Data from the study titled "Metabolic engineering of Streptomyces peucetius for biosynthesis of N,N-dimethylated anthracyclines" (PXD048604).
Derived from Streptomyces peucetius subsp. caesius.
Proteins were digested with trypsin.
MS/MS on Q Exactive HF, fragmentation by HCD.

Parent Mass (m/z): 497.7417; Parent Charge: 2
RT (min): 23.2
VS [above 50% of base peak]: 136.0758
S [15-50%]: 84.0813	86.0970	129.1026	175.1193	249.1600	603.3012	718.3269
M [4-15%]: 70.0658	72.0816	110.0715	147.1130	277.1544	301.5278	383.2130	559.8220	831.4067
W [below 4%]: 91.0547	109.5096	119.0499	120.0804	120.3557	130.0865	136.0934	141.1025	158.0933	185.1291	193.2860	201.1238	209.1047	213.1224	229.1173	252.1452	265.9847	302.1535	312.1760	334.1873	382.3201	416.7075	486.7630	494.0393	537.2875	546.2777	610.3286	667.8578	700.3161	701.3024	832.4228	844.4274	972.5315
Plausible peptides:
1. YLDGYAHR (confidence 0.99)
Chemical formula: C45H63N13O13
Monoisotopic mass: 993.4668 Da
Error: +2.0 ppm
Backbone bonds with an ion: 7 of 7
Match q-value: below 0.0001
Peaks accounted for: [(175.1193, "y1"), (312.1760, "y2"), (383.2130, "y3"), (546.2777, "y4"), (603.3012, "y5"), (302.1535, "y5++"), (718.3269, "y6"), (831.4067, "y7"), (277.1544, "b2"), (158.0933, "y1-NH3"), (700.3161, "y6-H2O"), (701.3024, "y6-NH3"), (249.1600, "a2"), (201.1238, "int LD-CO"), (209.1047, "int AH"), (229.1173, "int LD"), (86.0970, "immonium L/I"), (110.0715, "immonium H"), (136.0758, "immonium Y")]